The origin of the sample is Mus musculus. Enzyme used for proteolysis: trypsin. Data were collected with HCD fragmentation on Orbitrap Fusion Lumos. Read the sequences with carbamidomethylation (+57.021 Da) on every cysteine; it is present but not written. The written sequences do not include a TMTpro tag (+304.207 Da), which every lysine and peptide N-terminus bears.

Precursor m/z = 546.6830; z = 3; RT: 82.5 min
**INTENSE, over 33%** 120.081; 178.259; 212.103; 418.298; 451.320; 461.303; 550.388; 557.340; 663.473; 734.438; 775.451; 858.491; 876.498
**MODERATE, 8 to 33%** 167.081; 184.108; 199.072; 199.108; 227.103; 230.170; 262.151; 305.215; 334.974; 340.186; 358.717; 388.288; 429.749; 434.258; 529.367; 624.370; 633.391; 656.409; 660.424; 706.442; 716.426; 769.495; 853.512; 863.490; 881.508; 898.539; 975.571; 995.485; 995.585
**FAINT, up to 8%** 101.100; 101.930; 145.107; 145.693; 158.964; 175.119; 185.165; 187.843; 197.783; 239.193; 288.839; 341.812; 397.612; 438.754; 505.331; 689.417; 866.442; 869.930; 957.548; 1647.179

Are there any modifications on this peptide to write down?
The answer is no.

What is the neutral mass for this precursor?
In daltons, 1637.027, from (m/z − 1.00728) × 3.

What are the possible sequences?
ELIDTVLVK - very strong

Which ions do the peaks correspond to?
whole tag (305.215); b1 (434.258); y1 (451.320); y2 (550.388); b3 (660.424); y3 (663.473); b4 (775.451); b5-H2O (858.491); b5 (876.498); b6 (975.571)

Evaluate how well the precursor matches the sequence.
The expected m/z is 546.6826, making the error +0.7 ppm.